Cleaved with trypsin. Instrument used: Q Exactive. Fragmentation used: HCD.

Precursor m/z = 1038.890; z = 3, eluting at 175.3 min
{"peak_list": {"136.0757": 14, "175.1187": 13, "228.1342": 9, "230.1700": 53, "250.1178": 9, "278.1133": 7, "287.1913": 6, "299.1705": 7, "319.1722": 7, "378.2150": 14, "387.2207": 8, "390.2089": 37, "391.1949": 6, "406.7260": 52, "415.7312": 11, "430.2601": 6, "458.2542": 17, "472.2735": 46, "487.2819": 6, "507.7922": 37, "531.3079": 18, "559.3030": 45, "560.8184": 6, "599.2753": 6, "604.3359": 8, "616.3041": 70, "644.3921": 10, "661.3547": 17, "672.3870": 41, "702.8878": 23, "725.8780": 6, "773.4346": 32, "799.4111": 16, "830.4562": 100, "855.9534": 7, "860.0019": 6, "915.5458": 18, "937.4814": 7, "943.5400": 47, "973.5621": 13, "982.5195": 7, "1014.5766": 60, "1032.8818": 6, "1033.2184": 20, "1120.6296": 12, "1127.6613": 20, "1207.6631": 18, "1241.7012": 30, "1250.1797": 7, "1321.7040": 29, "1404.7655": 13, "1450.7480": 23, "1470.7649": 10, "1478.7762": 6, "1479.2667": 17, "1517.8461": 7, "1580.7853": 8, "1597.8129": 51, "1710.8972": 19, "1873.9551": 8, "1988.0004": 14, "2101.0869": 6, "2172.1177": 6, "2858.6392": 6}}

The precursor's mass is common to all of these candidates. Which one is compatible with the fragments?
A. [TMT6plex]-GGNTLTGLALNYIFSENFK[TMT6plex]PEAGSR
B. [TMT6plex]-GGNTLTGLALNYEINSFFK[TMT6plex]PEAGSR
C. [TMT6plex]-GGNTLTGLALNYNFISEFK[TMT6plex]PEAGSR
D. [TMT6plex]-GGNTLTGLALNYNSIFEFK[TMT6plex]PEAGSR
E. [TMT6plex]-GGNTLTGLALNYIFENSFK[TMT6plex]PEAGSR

Answer: E, [TMT6plex]-GGNTLTGLALNYIFENSFK[TMT6plex]PEAGSR. For the b and y ions, the match counts are 33 for A, 28 for B, 28 for C, 28 for D and 37 for E.

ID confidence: 99%
Annotated peaks: y1 175.1187; y3 319.1722; y4 390.2089; y6 616.3041; y7 973.5621; y7²⁺ 487.2819; y8 1120.6296; y8²⁺ 560.8184; y9 1207.6631; y9²⁺ 604.3359; y10 1321.7040; y10²⁺ 661.3547; y11 1450.7480; y11²⁺ 725.8780; y12 1597.8129; y12²⁺ 799.4111; y13 1710.8972; y13²⁺ 855.9534; y14 1873.9551; y14²⁺ 937.4814; y15 1988.0004; y16 2101.0869; y17 2172.1177; b1 287.1913; b3 458.2542; b4 559.3030; b5 672.3870; b6 773.4346; b7 830.4562; b8 943.5400; b9 1014.5766; b10 1127.6613; b11 1241.7012; b12 1404.7655; b13 1517.8461; b19²⁺ 1250.1797; b24²⁺ 1470.7649; y6-NH3 599.2753; y12-NH3 1580.7853; a3 430.2601; a4 531.3079; a5 644.3921; a8 915.5458; prec-H2O³⁺ 1032.8818; prec-NH3³⁺ 1033.2184; LN internal 228.1342; NY-CO internal 250.1178; NY internal 278.1133; ALN internal 299.1705; LNY internal 391.1949; immonium Y 136.0757; intact tag 230.1700